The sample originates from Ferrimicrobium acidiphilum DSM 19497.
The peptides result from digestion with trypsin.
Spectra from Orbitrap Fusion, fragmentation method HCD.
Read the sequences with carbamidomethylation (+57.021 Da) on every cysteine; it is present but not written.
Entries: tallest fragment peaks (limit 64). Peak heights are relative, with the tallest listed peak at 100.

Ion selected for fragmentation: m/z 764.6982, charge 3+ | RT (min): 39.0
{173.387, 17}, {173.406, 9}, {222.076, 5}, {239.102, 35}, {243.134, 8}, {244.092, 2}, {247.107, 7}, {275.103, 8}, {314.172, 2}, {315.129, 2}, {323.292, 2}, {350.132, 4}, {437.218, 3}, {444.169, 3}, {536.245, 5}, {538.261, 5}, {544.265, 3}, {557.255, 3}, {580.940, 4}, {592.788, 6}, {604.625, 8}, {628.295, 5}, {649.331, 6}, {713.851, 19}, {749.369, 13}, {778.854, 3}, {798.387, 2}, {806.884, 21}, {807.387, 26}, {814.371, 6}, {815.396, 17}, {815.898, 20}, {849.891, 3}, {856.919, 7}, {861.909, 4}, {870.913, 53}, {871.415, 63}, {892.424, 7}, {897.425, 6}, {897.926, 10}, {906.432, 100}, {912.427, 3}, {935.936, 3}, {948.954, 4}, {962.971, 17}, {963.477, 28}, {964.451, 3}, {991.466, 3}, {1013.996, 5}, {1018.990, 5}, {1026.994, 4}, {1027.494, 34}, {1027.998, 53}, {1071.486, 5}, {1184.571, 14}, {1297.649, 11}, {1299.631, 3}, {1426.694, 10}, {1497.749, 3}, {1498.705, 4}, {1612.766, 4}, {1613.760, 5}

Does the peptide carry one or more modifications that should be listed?
The answer is no.

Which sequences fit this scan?
IAHDTDRDFILEADQALEYG, 99%

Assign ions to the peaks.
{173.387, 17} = ?, {173.406, 9} = ?, {222.076, 5} = ?, {239.102, 35} = y2, {243.134, 8} = int LE, {244.092, 2} = int DQ, {247.107, 7} = ?, {275.103, 8} = ?, {314.172, 2} = int LEA, {315.129, 2} = int ADQ, {323.292, 2} = ?, {350.132, 4} = y3-H2O, {437.218, 3} = b4, {444.169, 3} = int EADQ, {536.245, 5} = b9++, {538.261, 5} = b5, {544.265, 3} = ?, {557.255, 3} = ?, {580.940, 4} = ?, {592.788, 6} = b10++, {604.625, 8} = ?, {628.295, 5} = ?, {649.331, 6} = b11++, {713.851, 19} = b12++, {749.369, 13} = b13++, {778.854, 3} = ?, {798.387, 2} = ?, {806.884, 21} = b14++, {807.387, 26} = b14++ 13C, {814.371, 6} = ?, {815.396, 17} = ?, {815.898, 20} = ?, {849.891, 3} = ?, {856.919, 7} = ?, {861.909, 4} = b15-H2O++, {870.913, 53} = b15++, {871.415, 63} = b15++ 13C, {892.424, 7} = ?, {897.425, 6} = b16-H2O++, {897.926, 10} = b16-NH3++, {906.432, 100} = b16++, {912.427, 3} = ?, {935.936, 3} = ?, {948.954, 4} = ?, {962.971, 17} = b17++, {963.477, 28} = b17++ 13C, {964.451, 3} = ?, {991.466, 3} = ?, {1013.996, 5} = ?, {1018.990, 5} = b18-NH3++, {1026.994, 4} = ?, {1027.494, 34} = b18++, {1027.998, 53} = b18++ 13C, {1071.486, 5} = b9, {1184.571, 14} = b10, {1297.649, 11} = b11, {1299.631, 3} = ?, {1426.694, 10} = b12, {1497.749, 3} = ?, {1498.705, 4} = ?, {1612.766, 4} = b14, {1613.760, 5} = b14 13C